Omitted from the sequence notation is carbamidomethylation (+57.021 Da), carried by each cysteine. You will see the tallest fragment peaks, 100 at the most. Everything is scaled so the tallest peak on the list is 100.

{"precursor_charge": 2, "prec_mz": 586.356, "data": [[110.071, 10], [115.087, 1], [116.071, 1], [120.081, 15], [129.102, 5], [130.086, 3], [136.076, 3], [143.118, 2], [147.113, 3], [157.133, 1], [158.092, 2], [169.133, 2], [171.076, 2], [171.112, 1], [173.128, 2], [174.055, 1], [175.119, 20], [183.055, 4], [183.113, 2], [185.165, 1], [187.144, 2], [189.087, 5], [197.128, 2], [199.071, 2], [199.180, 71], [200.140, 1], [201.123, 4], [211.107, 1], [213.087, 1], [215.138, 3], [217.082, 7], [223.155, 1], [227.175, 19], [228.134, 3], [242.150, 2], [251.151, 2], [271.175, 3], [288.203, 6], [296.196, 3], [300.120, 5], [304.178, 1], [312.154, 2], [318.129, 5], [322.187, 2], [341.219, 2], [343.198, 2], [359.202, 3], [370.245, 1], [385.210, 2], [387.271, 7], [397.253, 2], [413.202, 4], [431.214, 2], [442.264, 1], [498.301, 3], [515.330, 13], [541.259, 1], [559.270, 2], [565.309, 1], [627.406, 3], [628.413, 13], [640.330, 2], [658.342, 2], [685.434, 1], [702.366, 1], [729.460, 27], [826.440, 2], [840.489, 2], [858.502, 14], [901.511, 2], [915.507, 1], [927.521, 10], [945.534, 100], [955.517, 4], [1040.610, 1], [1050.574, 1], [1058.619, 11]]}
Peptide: LLSETLQVIR (secure)
PTMs: none
Theoretical neutral mass: 1170.6972 Da
Neutral mass: 1170.697 Da
Residues whose order the peaks leave open: none
Fragment assignments:
ion	m/z
y8	945.53
a2	199.18
y6	729.46
y1	175.12
b2	227.18
y7	858.50
y4	515.33
y5	628.41
y9	1058.62
y8-H2O	927.52
internal-SE	217.08
y3	387.27
y2	288.20
internal-SET	318.13
internal-SE-CO	189.09
internal-SET-H2O	300.12
internal-LS	201.12
y2-NH3	271.18
b3-H2O	296.20
internal-TL	215.14
y4-NH3	498.30
internal-QV	228.13
internal-TL-CO	187.14
internal-TLQ	343.20
internal-LS-CO	173.13
y7-H2O	840.49
internal-LS-H2O	183.11
internal-LSET	431.21
y1-NH3	158.09
internal-TL-H2O	197.13
internal-LQ	242.15
internal-SE-H2O	199.07
internal-LQV	341.22
y9-H2O	1040.61
internal-TLQV	442.26
y3-NH3	370.25
internal-QV-CO	200.14

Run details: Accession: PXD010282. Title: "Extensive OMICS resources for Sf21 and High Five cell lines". The study covers Spodoptera frugiperda and Trichoplusia ni. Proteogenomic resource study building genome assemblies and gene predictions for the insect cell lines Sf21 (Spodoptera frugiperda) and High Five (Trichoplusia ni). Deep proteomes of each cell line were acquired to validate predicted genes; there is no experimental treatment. The sample: strain: Sf21; material: cells; extract: tryptic peptides, high pH reversed-phase prefractionated; method: MaxQuant Andromeda peak list, HCD FTMS. Protein cleavage by trypsin. Charge deconvolution was applied to those fragments whose charge was readable.